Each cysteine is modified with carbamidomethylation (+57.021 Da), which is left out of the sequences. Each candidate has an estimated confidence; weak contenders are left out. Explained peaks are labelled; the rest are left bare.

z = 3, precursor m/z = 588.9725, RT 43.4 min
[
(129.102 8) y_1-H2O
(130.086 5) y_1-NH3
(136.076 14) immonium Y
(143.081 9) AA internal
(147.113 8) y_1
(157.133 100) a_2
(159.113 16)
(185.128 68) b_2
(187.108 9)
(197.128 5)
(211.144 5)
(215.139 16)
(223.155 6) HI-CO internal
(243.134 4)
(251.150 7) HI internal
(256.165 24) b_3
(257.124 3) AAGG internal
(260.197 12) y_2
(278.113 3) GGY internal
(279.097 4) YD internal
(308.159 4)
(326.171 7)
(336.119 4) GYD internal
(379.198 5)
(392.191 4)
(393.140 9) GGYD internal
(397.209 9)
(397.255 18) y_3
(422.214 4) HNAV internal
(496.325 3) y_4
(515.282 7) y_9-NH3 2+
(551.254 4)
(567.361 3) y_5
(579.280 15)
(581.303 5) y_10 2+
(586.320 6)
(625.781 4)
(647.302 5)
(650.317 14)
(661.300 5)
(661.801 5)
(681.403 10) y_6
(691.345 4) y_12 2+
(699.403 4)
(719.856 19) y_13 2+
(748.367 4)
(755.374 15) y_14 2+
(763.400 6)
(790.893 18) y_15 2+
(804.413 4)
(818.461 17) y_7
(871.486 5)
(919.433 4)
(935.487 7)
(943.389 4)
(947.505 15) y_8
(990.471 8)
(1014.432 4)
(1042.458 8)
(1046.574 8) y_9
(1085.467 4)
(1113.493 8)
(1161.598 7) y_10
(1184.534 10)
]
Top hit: ALAAGGYDVEHNAVHIK
Match probability: 0.99
Close rivals: nothing close
Modified residues: none
Molecular formula: C78H121N23O24
Monoisotopic mass: 1763.8955 Da
Share of listed intensity explained: 66%
Backbone bonds with an ion: 14 of 16
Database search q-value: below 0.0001
Residues the ladder does not order: A1-L2, G6-Y7

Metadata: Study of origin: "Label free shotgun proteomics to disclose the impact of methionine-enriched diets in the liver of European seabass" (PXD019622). In terms of species, the sample is from Dicentrarchus labrax. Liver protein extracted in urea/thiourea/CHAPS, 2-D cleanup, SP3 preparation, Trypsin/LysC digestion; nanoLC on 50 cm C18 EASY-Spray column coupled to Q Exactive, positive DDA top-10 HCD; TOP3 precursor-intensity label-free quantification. Conditions of this sample: material: liver; time: 85 days of feeding. The digestion used trypsin. The measurements were made on Q Exactive.